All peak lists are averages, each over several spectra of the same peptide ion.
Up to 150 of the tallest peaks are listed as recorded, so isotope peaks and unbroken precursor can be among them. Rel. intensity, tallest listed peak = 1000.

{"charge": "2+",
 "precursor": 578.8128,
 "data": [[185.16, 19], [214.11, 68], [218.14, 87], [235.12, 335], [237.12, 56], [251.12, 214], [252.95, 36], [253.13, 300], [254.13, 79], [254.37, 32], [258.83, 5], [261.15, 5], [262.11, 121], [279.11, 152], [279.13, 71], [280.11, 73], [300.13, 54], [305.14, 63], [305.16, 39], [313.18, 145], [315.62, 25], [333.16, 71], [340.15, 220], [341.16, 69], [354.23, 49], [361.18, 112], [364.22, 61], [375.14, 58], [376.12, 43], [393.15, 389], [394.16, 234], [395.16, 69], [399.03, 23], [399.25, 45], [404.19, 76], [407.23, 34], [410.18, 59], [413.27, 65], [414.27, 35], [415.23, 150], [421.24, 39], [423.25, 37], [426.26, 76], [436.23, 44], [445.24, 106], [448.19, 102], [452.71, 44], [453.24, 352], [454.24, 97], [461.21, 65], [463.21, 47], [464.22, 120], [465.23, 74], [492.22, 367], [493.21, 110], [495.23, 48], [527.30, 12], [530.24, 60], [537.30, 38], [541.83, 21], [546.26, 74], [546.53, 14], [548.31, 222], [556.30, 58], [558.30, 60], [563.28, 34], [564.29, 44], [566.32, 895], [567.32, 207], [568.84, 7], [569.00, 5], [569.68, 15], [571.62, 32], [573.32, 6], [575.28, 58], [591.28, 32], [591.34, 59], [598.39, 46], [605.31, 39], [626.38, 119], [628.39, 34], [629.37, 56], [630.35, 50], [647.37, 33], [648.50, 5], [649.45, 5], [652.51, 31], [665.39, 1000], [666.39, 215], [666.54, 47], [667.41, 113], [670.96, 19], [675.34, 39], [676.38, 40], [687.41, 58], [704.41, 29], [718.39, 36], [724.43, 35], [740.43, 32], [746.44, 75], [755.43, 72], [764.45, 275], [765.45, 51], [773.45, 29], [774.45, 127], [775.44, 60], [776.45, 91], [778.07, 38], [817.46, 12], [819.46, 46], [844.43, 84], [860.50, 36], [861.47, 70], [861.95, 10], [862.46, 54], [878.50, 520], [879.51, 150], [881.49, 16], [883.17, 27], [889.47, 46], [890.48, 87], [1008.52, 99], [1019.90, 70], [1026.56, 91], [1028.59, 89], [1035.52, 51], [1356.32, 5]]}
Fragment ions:
y6: 665.39
y5: 566.32
y8: 878.50
b3: 393.15
b4: 492.22
y4: 453.24
y2-18: 235.12
y2: 253.13
y7: 764.45
y5-18: 548.31
y3: 340.15
y6 iso1: 666.39
a2: 251.12
y5 iso1: 567.32
b2: 279.11
y8 iso1: 879.51
internal-NVV: 313.18
internal-FN: 262.11
y6 iso2: 667.41
internal-FNV: 361.18
b4 iso1: 493.21
y9-17: 1008.52
y4 iso1: 454.24
internal-NVVI: 426.26
y7-18: 746.44
y8-17: 861.47
y3 iso1: 341.16
internal-NV: 214.11
internal-VILS: 413.27
b3-18: 375.14
y8-17 iso1: 862.46
y7 iso1: 765.45
b3-17: 376.12
y8-18: 860.50
internal-VILS iso1: 414.27
a5: 563.28
y6-18: 647.37
b5: 591.28
b7: 817.46
Sequence: MFNVVILSPH [secure, 99%]
PTMs: none
Molecular formula: C54H85N13O13S
Matched intensity: 62%
Backbone bonds with an ion: 7 of 9
Protein: Sucrose synthase 1 (SH-1, P04712)
Protein's organism: Zea mays
Stretches of unproven order: M1-F2, P9-H10

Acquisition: The sample was obtained from Zea mays. Precursor fragmentation: CID.